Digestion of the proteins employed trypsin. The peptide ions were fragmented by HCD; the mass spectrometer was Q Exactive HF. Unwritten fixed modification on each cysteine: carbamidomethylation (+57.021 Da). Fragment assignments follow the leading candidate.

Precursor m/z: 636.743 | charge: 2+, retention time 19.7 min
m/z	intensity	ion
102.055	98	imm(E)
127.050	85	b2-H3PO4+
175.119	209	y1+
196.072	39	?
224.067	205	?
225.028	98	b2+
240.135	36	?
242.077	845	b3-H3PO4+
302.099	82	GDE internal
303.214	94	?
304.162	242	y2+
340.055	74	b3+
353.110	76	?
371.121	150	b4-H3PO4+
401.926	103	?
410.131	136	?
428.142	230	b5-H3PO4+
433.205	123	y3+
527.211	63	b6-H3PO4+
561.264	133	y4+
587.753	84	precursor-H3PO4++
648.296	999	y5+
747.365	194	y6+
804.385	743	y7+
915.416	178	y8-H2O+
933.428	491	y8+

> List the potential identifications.
S(ph)GDEGVSQEER (99%)

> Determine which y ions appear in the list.
y1, y2, y3, y4, y5, y6, y7 and y8.

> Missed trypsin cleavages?
Missed sites: 0.

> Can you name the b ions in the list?
b2 and b3.

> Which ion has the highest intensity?
mz=648.296; ion=y5+; description=the last 5 residues (SQEER), charge 1+